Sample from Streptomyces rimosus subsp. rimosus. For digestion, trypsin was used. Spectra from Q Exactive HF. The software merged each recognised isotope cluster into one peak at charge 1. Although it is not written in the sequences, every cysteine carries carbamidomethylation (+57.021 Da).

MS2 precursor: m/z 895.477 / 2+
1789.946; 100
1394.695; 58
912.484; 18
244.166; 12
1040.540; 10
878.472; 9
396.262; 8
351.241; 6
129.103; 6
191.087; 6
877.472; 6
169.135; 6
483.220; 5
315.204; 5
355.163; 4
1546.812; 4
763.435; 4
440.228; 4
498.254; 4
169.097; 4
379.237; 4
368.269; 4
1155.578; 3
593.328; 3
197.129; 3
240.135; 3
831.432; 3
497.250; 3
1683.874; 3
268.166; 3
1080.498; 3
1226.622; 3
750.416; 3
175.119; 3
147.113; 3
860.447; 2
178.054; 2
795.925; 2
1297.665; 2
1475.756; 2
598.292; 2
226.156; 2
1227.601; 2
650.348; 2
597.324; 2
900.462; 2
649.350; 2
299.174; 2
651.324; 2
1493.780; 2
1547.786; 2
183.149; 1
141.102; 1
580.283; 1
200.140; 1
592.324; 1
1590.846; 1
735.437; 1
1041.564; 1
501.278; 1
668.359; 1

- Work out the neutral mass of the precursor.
  It comes to 1788.939 Da, via (m/z − 1.00728) × 2.

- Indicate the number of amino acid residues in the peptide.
  It contains 20 residues.

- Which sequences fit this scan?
  KAPVPAADGAPAAATADAPK
Probability: 99%
Alternatives: none close

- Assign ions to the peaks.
  1789.946 (precursor), 1394.695 (y16), 912.484 (y10), 244.166 (y2), 1040.540 (y12), 878.472 (b10), 396.262 (b4), 129.103 (y1-18), 169.135 (internal-PV-28), 483.220 (internal-PAADGA), 315.204 (y3), 355.163 (internal-PAAD), 1546.812 (b18), 169.097 (internal-AP), 379.237 (b4-17), 368.269 (a4), 1155.578 (y13), 197.129 (internal-PV), 240.135 (internal-PAA), 831.432 (y19^2), 268.166 (internal-APV), 750.416 (b8), 147.113 (y1), 1475.756 (b17), 226.156 (y2-18), 1493.780 (y17), 141.102 (internal-AP-28), 200.140 (b2)

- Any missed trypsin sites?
  1 missed: after K1.

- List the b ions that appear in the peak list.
  b2, b4, b8, b10, b17 and b18.

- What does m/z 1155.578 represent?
  The signal at m/z 1155.578 is annotated y13: the last 13 residues (DGAPAAATADAPK), charge 1+.